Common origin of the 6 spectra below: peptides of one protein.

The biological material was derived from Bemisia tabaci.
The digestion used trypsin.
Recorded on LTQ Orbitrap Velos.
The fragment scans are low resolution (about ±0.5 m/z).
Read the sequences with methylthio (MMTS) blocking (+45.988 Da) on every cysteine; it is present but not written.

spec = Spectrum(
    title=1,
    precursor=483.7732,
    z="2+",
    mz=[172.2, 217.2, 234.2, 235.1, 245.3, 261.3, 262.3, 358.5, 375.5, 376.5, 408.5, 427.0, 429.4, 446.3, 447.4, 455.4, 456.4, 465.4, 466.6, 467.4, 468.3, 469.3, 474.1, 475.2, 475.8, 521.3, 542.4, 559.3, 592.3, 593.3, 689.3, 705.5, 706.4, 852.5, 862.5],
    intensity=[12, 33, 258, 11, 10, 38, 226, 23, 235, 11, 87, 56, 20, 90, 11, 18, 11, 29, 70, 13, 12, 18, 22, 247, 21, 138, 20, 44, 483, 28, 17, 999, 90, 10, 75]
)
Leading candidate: NFLALFGGK (99%)
Fragment assignments: y7 at 705.5, y6 at 592.3, a2 at 234.2, p-H2O^2+ at 475.2, b3 at 375.5, b2 at 262.3, y5 at 521.3, b4 at 446.3, y4 at 408.5, y8^2+ at 427.0, b5 at 559.3, y6 isotope at 593.3, b3-NH3 at 358.5, b4-NH3 at 429.4, b4 isotope at 447.4, b3 isotope at 376.5

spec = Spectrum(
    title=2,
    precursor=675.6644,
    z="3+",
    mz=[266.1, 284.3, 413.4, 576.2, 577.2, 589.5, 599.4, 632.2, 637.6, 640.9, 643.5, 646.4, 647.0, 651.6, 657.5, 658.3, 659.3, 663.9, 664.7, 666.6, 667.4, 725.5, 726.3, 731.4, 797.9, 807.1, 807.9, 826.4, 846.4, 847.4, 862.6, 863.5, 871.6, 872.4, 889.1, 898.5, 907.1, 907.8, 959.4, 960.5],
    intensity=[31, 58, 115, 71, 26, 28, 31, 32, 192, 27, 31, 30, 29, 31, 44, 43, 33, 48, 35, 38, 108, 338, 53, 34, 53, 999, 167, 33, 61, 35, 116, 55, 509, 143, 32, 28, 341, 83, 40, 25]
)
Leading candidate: DPAEYTGNFAIDEDVLKK (99%)
Fragment assignments: y14^2+ at 807.1, y15^2+ at 871.6, y16^2+ at 907.1, y13^2+ at 725.5, y17^3+ or y11-H2O^2+ at 637.6, y15-H2O^2+ at 862.6, b4 at 413.4, b5 at 576.2, y7 at 846.4, b3 at 284.3, y8 at 959.4, y7 isotope at 847.4, y6 at 731.4, b3-H2O at 266.1, y11^2+ at 646.4, y10^2+ at 589.5, b5 isotope at 577.2, y8 isotope at 960.5

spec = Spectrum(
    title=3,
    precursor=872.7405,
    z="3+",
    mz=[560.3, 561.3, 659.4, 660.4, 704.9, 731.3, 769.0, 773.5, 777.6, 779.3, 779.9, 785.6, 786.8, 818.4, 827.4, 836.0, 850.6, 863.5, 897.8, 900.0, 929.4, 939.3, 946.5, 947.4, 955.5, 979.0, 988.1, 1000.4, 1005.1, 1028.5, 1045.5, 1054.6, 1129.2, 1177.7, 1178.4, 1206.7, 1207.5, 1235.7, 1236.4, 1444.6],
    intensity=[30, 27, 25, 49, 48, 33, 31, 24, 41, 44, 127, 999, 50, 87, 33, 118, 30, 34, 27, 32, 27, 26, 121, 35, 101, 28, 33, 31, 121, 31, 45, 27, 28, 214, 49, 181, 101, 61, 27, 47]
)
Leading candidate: CLPCVVDIQHENQVQSAVDEAVK (90%)
Fragment assignments: y21^3+ at 785.6, y21^2+ at 1177.7, y18^2+ at 1005.1, y9 at 946.5, b14^2+ at 836.0, y17^2+ at 955.5, y8 at 818.4, b22^2+ at 1235.7, y6 at 660.4, y9 isotope at 947.4, y7 at 731.3, b15^2+ at 900.0, b17^2+ at 979.0, y20^2+ at 1129.2, y19^2+ at 1054.6, y9-NH3 at 929.4

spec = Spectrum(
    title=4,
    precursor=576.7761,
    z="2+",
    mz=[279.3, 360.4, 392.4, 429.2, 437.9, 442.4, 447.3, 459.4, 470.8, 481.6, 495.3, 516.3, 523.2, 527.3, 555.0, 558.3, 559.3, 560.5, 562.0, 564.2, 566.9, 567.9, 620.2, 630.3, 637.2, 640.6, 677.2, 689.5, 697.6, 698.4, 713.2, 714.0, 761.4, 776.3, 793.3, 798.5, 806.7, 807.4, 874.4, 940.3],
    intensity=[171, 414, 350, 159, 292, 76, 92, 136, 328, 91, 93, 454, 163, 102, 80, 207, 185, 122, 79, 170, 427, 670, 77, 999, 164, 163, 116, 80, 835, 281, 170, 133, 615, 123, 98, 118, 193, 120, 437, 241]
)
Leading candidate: YDLMNGVNAR (99%)
Fragment assignments: y6 at 630.3, p-H2O^2+ at 567.9, y7 at 761.4, y5 at 516.3, y8 at 874.4, y8^2+ at 437.9, b5 at 637.2, b4 at 523.2, y4 at 459.4, b7-NH3 at 776.3, b6-NH3 at 677.2, b7 at 793.3, y9^2+ or a4 at 495.3, b5-NH3 at 620.2, y4-NH3 at 442.4

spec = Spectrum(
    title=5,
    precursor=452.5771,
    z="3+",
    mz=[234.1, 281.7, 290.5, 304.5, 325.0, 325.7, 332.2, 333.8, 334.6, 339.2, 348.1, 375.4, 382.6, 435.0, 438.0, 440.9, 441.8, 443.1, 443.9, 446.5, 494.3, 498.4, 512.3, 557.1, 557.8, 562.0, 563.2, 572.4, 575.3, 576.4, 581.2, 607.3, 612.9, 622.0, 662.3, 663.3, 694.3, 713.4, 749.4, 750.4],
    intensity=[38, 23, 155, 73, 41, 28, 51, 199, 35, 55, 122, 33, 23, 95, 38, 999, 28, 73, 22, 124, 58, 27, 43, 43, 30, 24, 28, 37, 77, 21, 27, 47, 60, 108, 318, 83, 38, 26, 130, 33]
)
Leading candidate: IEHNLSSELVSK (99%)
Fragment assignments: y6 at 662.3, y7 at 749.4, b6^2+ at 348.1, y11^2+ at 622.0, y6 isotope at 663.3, y5 at 575.3, b4 at 494.3, b5 at 607.3, b9^2+ at 512.3, y2 at 234.1, b6 at 694.3, y7 isotope at 750.4, y7^2+ at 375.4, y5 isotope at 576.4

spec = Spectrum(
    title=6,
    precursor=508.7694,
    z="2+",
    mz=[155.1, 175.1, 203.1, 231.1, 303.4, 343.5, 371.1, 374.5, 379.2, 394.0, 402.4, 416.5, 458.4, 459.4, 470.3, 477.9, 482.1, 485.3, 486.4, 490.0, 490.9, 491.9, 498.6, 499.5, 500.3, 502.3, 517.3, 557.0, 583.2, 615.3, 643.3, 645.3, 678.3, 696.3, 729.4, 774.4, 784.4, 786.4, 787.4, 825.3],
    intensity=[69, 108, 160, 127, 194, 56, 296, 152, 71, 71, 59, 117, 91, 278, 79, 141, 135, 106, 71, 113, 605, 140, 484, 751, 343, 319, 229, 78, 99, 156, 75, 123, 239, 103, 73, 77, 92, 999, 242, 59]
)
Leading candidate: VMGNLQQAR (99%)
Fragment assignments: y7 at 786.4, p-H2O^2+ at 499.5, y4 at 502.3, y8^2+ at 459.4, y7 isotope at 787.4, a2 at 203.1, y5 at 615.3, b2 at 231.1, y1 at 175.1, y4-NH3 at 485.3, b6 at 643.3, y6 at 729.4, b8-NH3 at 825.3

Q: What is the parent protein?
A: Hydroxysteroid dehydrogenase-like protein 2 (BEMITA_LOCUS8450, A0A9P0AFU0).

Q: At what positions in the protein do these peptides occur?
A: CLPCVVDIQHENQVQSAVDEAVK (67-89), YDLMNGVNAR (117-126), DPAEYTGNFAIDEDVLKK (235-252), IEHNLSSELVSK (308-319), NFLALFGGK (366-374), VMGNLQQAR (388-396).

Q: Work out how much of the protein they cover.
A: 20% of the protein: 81 of 409 residues.